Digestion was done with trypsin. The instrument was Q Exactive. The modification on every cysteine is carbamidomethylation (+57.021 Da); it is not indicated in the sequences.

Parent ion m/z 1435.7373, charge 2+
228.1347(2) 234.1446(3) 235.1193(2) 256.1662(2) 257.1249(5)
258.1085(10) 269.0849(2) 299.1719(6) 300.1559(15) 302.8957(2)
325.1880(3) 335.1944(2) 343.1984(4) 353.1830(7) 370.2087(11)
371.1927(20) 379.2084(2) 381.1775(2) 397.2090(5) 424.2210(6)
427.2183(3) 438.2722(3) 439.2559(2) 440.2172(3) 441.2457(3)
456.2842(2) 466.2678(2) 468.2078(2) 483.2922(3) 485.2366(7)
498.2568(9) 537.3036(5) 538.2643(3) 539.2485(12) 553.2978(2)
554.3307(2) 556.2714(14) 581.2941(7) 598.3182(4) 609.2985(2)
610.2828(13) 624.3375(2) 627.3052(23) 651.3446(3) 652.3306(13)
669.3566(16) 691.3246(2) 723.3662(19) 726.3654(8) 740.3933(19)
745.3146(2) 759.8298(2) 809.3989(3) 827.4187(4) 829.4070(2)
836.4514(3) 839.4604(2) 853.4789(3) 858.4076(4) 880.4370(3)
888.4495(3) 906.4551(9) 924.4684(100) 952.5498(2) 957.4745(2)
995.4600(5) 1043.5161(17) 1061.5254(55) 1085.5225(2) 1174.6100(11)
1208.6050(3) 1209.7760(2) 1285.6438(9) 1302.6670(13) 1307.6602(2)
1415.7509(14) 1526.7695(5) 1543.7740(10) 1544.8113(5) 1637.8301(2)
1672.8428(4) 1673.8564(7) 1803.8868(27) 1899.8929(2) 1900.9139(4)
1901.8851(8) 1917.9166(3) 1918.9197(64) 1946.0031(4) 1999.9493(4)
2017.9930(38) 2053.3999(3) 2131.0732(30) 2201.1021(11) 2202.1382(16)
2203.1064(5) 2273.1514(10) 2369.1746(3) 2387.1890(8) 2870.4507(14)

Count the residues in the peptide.
Peptide length = 26 residues.

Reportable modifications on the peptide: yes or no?
No reportable modification.

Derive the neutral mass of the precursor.
That works out to 2869.460 Da: (m/z − 1.00728) × 2.

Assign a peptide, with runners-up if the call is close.
IADALNAALVDMEQIQIHPTVEYTSK (99%)

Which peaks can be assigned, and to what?
y2 = 234.1446 | y3 = 335.1944 | y4 = 498.2568 | y5 = 627.3052 | y6 = 726.3654 | y7 = 827.4187 | y8 = 924.4684 | y9 = 1061.5254 | y10 = 1174.6100 | y11 = 1302.6670 | y12 = 1415.7509 | y14 = 1672.8428 | y15 = 1803.8868 | y16 = 1918.9197 | y17 = 2017.9930 | y18 = 2131.0732 | y20 = 2273.1514 | y21 = 2387.1890 | b3 = 300.1559 | b4 = 371.1927 | b6 = 598.3182 | b7 = 669.3566 | b8 = 740.3933 | b9 = 853.4789 | b10 = 952.5498 | y7-H2O = 809.3989 | y8-H2O = 906.4551 | y9-H2O = 1043.5161 | y11-NH3 = 1285.6438 | y16-H2O = 1900.9139 | y16-NH3 = 1901.8851 | y21-H2O = 2369.1746 | b4-H2O = 353.1830 | b5-H2O = 466.2678 | b6-NH3 = 581.2941 | b7-H2O = 651.3446 | b7-NH3 = 652.3306 | b8-NH3 = 723.3662 | b9-NH3 = 836.4514 | a4 = 343.1984 | parent = 2870.4507 | int. LN = 228.1347 | int. HP = 235.1193 | int. AAL = 256.1662 | int. NAA = 257.1249 | int. EQ = 258.1085 | int. ALN = 299.1719 | int. QIQ = 370.2087 | int. QIH = 379.2084 | int. PTVE = 427.2183 | int. QIQI = 483.2922 | int. PTVEYT = 691.3246 | y14 iso1 = 1673.8564

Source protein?
Urocanate reductase (FUT82_06015, A0AAE6ISU1, Treponema phagedenis), residues 391 to 416 (shared; other genes: 1).

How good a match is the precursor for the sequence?
Taking 1435.7339 as the calculated m/z, the error equals +2.4 ppm.

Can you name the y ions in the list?
y2, y3, y4, y5, y6, y7, y8, y9, y10, y11, y12, y14, y15, y16, y17, y18, y20 and y21.

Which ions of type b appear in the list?
b3, b4, b6, b7, b8, b9 and b10.